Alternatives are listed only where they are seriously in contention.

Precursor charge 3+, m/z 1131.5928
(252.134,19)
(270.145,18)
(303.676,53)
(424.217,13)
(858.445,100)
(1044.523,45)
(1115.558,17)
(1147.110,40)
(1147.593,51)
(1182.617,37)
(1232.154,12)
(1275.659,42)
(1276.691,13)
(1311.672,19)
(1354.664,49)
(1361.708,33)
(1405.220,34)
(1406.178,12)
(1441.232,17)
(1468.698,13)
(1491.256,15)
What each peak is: y8 858.445, y9 1044.523, y10 1115.558, y13 1354.664, y14 1468.698, y23++ 1147.110, y24++ 1182.617, y25++ 1232.154, y26++ 1275.659, y28++ 1361.708, y29++ 1405.220, y31++ 1491.256
Peptide matches: {"AAPATTASTASVAPASGVKTALNPAAAWPFPTGSRP": 0.90}
Elemental formula: C151H238N42O47 | Monoisotopic mass: 3391.7525 Da | Matched intensity: 67% | Bond coverage: 12 of 35 | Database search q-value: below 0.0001 | Neutral mass: 3391.757 Da | Residues the ladder does not order: A1-T5, T6-A7, T9-A10, P14-L22, P24-A26, P29-P36

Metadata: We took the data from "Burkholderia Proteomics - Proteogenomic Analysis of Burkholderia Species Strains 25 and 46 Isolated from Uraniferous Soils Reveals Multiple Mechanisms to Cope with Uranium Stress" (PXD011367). The sample was obtained from Burkholderia sp. H5.7(2011). Recorded for this sample: strain: SRS-46; genome: SAMN08567954; material: cells; treatment: uranyl nitrate; dose: 1000 µM uranium; time: 1 day; medium: 4 M medium with 0.04% yeast extract. The digest was prepared with trypsin. The instrument used was Q Exactive.